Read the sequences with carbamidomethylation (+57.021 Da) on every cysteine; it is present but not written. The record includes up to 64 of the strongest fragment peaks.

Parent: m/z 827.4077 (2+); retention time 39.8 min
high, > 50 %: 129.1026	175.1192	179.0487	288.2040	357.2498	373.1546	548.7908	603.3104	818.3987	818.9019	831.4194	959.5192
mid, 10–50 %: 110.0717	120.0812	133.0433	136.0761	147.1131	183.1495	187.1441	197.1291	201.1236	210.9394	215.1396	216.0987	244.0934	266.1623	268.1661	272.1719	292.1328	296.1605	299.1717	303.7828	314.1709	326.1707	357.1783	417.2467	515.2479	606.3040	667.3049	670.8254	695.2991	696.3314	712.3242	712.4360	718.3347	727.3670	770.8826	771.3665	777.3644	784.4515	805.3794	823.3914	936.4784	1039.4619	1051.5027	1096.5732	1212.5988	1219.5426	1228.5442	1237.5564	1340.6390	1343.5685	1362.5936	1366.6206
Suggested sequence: [Acetyl]-ASLEDHKLDADEIR
Reliability: very strong, 99%
Theoretical neutral mass: 1652.8006 Da | Mass error: +0.2 ppm | Intensity explained: 54% | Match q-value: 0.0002 | Precursor neutral mass: 1652.801 Da | Residues whose order the peaks leave open: A10-D11
What each peak is: 175.1192: y1, 288.2040: y2, 417.2467: y3, 603.3104: y5, 718.3347: y6, 831.4194: y7, 959.5192: y8, 1096.5732: y9, 548.7908: y9++, 606.3040: y10++, 1340.6390: y11, 670.8254: y11++, 727.3670: y12++, 770.8826: y13++, 314.1709: b3, 695.2991: b6, 823.3914: b7, 936.4784: b8, 1051.5027: b9, 1237.5564: b11, 1366.6206: b12, 515.2479: y4-NH3, 296.1605: b3-H2O, 805.3794: b7-H2O, 667.3049: a6, 818.3987: prec-H2O++, 818.9019: prec-NH3++, 201.1236: internal-SL, 266.1623: internal-HK, 110.0717: H immonium

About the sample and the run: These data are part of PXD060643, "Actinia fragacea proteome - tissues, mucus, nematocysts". Origin (species): Actinia fragacea. Sample details: extract: SDT buffer protein extract, trypsin digest. Enzyme: trypsin. Measured on Q Exactive HF (HCD).